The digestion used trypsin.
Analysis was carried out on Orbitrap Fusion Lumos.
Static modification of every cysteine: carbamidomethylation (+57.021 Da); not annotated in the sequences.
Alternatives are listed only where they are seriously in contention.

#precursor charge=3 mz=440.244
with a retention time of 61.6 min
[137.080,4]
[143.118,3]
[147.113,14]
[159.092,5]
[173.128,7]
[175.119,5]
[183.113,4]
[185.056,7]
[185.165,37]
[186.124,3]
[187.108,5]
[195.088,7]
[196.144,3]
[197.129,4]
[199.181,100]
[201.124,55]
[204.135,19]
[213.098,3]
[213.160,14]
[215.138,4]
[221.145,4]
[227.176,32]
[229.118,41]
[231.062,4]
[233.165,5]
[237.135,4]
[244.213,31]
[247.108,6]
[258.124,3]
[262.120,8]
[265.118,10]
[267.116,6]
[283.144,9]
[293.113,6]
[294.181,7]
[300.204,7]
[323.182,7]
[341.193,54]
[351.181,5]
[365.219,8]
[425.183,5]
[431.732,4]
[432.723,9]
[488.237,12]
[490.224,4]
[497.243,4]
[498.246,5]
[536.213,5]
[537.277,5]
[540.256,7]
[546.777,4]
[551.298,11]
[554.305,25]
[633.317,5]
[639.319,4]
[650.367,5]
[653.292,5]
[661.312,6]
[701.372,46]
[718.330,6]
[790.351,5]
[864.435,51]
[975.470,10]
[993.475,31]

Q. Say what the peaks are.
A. 147.11 y1, 185.17 int LV-CO, 186.12 y2-H2O, 187.11 y2-NH3, 195.09 int HG, 199.18 a2, 201.12 int VE-CO, 204.14 y2, 213.16 int LV, 227.18 b2, 229.12 int VE, 237.14 int VH, 262.12 int FN, 265.12 int EY-CO, 293.11 int EY, 323.18 y3-H2O, 341.19 y3, 351.18 int NVH, 425.18 int YFN, 432.72 y7++, 488.24 y8-H2O++, 497.24 y8++, 498.25 int FNVH, 537.28 y5-NH3, 546.78 y9++, 554.31 y5, 701.37 y6, 864.44 y7, 975.47 y8-H2O, 993.48 y8

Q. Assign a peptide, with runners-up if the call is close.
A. LLVEYFNVHGK
Reliability: 0.99
Other contenders: none

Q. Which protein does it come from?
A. Ras GTPase-activating protein, putative (EHI_001910, C4M5K5), residues 53 to 63.

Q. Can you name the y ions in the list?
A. y1, y2, y3, y5, y6, y7, y8 and y9.

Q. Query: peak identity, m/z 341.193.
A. m/z 341.193 represents y3, namely the last 3 residues (HGK), charge 1+.

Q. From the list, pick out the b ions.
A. b2.